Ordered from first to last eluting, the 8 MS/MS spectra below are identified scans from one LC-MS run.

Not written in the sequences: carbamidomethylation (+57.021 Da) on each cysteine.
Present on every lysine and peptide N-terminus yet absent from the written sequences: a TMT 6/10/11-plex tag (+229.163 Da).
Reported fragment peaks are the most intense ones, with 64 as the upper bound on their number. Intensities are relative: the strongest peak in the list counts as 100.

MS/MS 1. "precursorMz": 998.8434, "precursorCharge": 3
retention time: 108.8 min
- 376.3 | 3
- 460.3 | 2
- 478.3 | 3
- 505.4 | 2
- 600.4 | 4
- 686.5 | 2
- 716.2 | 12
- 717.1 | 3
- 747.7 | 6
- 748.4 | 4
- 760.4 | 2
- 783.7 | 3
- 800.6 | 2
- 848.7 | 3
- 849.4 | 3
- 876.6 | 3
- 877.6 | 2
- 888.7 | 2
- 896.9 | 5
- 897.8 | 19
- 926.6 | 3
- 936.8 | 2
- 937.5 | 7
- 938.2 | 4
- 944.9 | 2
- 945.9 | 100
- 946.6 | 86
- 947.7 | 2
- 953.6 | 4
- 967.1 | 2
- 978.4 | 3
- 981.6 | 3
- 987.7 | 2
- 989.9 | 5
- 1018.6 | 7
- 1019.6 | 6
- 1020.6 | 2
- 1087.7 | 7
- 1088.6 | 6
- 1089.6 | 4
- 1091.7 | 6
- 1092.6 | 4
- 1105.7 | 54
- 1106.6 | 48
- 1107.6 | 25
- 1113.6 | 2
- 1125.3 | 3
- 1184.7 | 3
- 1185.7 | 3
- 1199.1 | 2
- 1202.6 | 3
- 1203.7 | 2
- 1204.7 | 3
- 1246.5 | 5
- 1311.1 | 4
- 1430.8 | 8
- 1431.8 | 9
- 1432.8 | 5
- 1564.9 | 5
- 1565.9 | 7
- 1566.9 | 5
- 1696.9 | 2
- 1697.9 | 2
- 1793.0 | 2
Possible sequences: {"SLAVCEESPPPPAPEISQENQEK": "99%"}
Explained intensity: 46% | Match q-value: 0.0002
Fragment matches:
- 376.3: y1
- 505.4: y2
- 600.4: b4
- 716.2: y10²⁺
- 760.4: b5
- 848.7: y13²⁺
- 876.6: y5
- 877.6: y5+i
- 945.9: y15²⁺
- 1018.6: b7
- 1019.6: b7+i
- 1087.7: b8-H2O
- 1091.7: y7
- 1092.6: y7+i
- 1105.7: b8
- 1184.7: b9-H2O
- 1185.7: b9-H2O+i
- 1202.6: b9
- 1203.7: b9+i
- 1204.7: y8
- 1430.8: y10
- 1431.8: y10+i
- 1564.9: b13
- 1793.0: y14

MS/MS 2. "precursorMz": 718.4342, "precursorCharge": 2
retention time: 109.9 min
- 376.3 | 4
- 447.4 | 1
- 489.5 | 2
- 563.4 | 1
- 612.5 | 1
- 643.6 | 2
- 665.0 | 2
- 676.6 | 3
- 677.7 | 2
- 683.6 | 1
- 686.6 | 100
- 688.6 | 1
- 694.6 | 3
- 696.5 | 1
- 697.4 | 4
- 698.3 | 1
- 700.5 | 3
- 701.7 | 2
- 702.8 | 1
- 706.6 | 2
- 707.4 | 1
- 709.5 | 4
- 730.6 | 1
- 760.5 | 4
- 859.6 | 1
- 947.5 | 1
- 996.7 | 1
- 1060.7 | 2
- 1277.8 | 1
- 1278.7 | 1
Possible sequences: {"SM(+15.99)IEQLIK": "85%"}
Explained intensity: 8% | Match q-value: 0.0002
Fragment matches:
- 376.3: y1
- 489.5: y2
- 709.5: p-H2O²⁺
- 1060.7: b7

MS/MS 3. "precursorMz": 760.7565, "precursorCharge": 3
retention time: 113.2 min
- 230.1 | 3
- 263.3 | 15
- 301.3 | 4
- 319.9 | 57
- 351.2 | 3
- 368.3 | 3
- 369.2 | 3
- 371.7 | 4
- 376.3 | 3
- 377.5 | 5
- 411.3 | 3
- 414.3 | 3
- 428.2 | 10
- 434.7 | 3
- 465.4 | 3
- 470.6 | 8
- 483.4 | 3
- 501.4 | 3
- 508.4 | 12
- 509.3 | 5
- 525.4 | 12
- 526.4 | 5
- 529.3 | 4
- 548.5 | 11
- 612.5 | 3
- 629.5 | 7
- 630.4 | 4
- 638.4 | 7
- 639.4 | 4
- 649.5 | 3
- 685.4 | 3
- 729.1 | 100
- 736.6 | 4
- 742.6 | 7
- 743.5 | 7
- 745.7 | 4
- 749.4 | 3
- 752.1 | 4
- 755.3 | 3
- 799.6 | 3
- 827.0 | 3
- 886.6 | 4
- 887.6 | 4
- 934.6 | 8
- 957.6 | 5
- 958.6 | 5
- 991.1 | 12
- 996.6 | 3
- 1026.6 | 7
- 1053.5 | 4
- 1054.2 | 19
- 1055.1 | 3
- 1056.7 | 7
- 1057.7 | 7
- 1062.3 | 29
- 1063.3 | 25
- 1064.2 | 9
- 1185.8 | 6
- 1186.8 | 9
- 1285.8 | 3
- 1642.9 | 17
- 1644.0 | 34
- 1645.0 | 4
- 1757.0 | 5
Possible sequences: {"ALSQLGSAVEVNEDIPPRR": "99%"}
Explained intensity: 37% | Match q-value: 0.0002
Fragment matches:
- 263.3: y4²⁺
- 301.3: b1
- 319.9: y5²⁺
- 377.5: y6²⁺
- 411.3: y3-NH3
- 414.3: b2
- 428.2: y3
- 483.4: b3-H2O
- 501.4: b3
- 508.4: y4-NH3
- 509.3: y4-NH3+i
- 525.4: y4
- 526.4: y4+i
- 548.5: y9²⁺
- 629.5: b4
- 638.4: y5
- 639.4: y5+i
- 742.6: b5
- 799.6: b6
- 886.6: b7
- 957.6: b8
- 996.6: y8
- 1056.7: b9
- 1185.8: b10
- 1642.9: b14

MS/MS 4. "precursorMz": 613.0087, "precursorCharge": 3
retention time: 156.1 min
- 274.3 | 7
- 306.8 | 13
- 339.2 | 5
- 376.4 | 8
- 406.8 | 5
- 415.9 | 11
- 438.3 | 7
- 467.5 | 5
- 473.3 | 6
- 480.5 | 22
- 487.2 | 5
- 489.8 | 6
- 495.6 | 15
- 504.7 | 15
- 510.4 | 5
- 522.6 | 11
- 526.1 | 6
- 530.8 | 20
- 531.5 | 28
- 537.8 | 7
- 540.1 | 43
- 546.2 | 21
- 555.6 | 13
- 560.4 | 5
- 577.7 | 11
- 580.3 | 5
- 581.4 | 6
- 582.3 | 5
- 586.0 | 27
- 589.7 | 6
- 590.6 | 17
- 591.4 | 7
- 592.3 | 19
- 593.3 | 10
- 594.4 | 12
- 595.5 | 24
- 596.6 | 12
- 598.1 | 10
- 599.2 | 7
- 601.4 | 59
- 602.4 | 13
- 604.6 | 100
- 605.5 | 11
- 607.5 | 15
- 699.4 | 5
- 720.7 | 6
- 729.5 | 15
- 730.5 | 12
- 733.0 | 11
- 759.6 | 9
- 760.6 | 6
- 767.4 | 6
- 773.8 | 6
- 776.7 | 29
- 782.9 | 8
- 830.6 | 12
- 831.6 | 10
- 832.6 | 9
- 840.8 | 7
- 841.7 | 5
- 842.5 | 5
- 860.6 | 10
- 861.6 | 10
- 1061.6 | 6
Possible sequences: {"VTGELTM(+15.99)TFPAGIVR": "99%"}
Explained intensity: 39% | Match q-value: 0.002
Fragment matches:
- 274.3: y2
- 306.8: y6²⁺
- 480.5: b7-H2O²⁺
- 487.2: b3
- 504.7: y9²⁺
- 530.8: b8-H2O²⁺
- 540.1: b8²⁺
- 594.4: y6-H2O
- 595.5: y6-NH3
- 596.6: y6-NH3+i
- 604.6: b9-H2O²⁺
- 729.5: b5
- 759.6: y7
- 760.6: y7+i
- 782.9: b13²⁺
- 830.6: b6
- 860.6: y8

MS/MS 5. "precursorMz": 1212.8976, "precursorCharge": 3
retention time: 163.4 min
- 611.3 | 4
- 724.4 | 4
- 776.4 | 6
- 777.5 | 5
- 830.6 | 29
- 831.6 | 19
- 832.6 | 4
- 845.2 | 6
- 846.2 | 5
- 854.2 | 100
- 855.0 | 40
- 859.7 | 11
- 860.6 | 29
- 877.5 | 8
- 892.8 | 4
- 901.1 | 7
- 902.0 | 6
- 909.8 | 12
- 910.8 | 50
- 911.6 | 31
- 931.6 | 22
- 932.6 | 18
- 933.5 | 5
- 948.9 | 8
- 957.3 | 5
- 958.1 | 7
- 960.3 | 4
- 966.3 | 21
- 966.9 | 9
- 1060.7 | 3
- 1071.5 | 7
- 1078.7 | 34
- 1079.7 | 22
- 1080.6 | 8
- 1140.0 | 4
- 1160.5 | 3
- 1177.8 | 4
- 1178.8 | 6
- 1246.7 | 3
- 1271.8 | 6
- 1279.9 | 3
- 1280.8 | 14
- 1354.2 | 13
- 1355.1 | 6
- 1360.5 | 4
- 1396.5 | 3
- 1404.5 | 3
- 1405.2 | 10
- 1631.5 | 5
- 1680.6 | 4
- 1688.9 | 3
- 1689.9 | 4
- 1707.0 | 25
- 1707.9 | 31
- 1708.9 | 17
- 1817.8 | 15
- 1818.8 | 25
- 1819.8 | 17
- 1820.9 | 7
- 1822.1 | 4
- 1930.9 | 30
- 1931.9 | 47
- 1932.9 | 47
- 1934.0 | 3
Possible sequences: {"CDDSFGCSSNSSNAVIPSDETVFTPVEEK": "90%"}
Explained intensity: 49% | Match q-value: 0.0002
Fragment matches:
- 830.6: y5
- 831.6: y5+i
- 854.2: y13²⁺
- 859.7: b14²⁺
- 909.8: b15²⁺
- 910.8: y14²⁺
- 931.6: y6
- 960.3: y15²⁺
- 966.3: b16²⁺
- 1060.7: y7-H2O
- 1071.5: b7
- 1078.7: y7
- 1079.7: y7+i
- 1177.8: y8
- 1631.5: b28²⁺
- 1688.9: y13-H2O
- 1689.9: y13-NH3
- 1707.0: y13
- 1707.9: y13+i
- 1817.8: b15
- 1930.9: b16

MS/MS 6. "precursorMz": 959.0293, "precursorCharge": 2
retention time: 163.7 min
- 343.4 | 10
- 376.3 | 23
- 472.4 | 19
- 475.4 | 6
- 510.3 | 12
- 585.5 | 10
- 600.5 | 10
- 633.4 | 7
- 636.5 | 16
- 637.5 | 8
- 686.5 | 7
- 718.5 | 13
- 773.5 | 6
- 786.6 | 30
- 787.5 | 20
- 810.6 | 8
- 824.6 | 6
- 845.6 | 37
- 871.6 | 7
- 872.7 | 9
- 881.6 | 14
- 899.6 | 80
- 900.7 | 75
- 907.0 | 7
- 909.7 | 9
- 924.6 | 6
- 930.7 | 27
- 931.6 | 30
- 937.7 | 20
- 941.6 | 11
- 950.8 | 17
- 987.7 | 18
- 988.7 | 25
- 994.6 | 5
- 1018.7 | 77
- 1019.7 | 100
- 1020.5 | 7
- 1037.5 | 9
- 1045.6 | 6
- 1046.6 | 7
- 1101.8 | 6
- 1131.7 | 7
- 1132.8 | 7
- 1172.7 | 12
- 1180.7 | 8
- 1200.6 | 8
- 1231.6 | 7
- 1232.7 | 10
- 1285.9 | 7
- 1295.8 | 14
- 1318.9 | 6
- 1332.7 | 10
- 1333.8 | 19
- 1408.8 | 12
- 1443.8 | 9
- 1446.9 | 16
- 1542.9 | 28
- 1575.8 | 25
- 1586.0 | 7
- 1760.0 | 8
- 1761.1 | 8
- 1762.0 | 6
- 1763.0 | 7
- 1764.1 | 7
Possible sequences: {"IEITSVDLALGNETGR": "90%"}
Explained intensity: 13% | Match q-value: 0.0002
Fragment matches:
- 343.4: b1
- 472.4: b2
- 585.5: b3
- 633.4: y6
- 686.5: b4
- 773.5: b5
- 872.7: b6
- 930.7: y9
- 987.7: b7
- 1045.6: y10
- 1231.6: y12
- 1332.7: y13

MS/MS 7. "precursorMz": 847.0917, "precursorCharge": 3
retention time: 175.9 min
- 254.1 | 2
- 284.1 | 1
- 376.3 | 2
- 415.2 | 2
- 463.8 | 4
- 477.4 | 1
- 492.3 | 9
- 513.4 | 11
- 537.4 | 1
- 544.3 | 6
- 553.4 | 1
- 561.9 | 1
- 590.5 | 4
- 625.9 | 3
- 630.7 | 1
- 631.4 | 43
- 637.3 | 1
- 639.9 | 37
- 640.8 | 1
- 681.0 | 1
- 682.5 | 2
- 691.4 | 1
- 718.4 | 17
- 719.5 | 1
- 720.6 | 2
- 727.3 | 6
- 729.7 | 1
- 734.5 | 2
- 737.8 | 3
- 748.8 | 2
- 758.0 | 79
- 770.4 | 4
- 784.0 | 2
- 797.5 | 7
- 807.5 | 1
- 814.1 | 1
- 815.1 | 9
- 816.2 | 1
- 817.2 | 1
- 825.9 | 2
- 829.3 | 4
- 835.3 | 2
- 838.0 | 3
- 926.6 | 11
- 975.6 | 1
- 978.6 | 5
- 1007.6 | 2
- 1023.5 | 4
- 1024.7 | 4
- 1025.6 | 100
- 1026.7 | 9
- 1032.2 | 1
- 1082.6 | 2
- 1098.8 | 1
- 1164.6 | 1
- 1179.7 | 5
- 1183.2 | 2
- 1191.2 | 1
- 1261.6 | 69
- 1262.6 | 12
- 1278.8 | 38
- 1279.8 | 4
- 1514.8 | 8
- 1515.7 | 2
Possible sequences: {"IPLEDEVPGVPGEMEPEPGYR": "99%"}
Explained intensity: 85% | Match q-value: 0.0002
Fragment matches:
- 463.8: b6²⁺
- 492.3: y4
- 513.4: b7²⁺
- 590.5: b9²⁺
- 631.4: y11²⁺
- 639.9: b10²⁺
- 682.5: b4
- 718.4: y6
- 719.5: y6+i
- 758.0: y14²⁺
- 797.5: b5
- 838.0: b14-H2O²⁺
- 926.6: b6
- 978.6: y8
- 1007.6: b7-H2O
- 1024.7: b17²⁺
- 1025.6: b7
- 1026.7: b7+i
- 1164.6: y10
- 1179.7: b9
- 1261.6: y11
- 1262.6: y11+i
- 1278.8: b10
- 1279.8: b10+i
- 1514.8: y14
- 1515.7: y14+i

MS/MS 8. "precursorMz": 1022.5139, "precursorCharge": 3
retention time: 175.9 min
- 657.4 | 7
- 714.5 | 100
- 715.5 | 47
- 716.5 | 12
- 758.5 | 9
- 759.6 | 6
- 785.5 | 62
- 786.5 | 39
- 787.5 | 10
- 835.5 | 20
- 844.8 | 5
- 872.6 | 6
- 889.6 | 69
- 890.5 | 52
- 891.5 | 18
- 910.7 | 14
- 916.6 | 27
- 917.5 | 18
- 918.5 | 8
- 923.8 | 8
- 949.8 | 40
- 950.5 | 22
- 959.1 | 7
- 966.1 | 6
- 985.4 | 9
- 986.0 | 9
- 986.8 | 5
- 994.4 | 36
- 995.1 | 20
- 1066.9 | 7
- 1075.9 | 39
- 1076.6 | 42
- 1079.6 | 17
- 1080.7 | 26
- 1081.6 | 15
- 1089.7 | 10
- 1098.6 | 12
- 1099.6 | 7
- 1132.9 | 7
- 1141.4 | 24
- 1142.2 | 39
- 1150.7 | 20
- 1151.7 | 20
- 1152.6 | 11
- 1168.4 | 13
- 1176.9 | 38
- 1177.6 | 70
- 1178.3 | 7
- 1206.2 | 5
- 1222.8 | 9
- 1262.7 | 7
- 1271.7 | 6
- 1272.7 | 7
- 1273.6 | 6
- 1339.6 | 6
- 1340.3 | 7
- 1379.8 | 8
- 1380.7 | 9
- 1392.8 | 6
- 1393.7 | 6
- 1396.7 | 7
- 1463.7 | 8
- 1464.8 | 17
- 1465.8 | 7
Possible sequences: {"NNAQTMPGEVNSTLGTAAYMAPEVITR": "90%"}
Explained intensity: 50% | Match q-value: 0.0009
Fragment matches:
- 657.4: b4
- 714.5: y6
- 715.5: y6+i
- 758.5: b5
- 759.6: b5+i
- 785.5: y7
- 786.5: y7+i
- 889.6: b6
- 916.6: y8
- 917.5: y8+i
- 949.8: b17-H2O²⁺
- 994.4: b18²⁺
- 1075.9: b19²⁺
- 1079.6: y9
- 1141.4: b20²⁺
- 1150.7: y10
- 1176.9: b21²⁺
- 1271.7: b10
- 1379.8: y13

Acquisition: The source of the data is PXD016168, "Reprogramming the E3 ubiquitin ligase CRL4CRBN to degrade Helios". Species sampled: Homo sapiens. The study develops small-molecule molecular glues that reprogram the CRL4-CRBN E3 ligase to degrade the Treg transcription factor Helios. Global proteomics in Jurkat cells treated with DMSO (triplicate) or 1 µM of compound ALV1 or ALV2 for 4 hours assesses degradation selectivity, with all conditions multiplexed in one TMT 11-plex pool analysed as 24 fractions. Urea lysis, reduction/alkylation, methanol/chloroform precipitation, LysC/trypsin digestion, TMT 11-plex labelling, high-pH reversed-phase fractionation into 24 pooled fractions; nanoLC 190 min gradient on Orbitrap Fusion Lumos. The sample: run type: fraction series; strain: Jurkat; material: cells; health: T-cell acute lymphoblastic leukemia cell line; time: 4 hours; tmt channels: vehicle (DMSO) x3, ALV1 1 µM, ALV2 1 µM; fraction: 20. Cleavage enzyme: trypsin. Note that the data were acquired on Orbitrap Fusion Lumos with CID fragmentation. Low-resolution MS/MS; allow 0.5 m/z on fragment masses.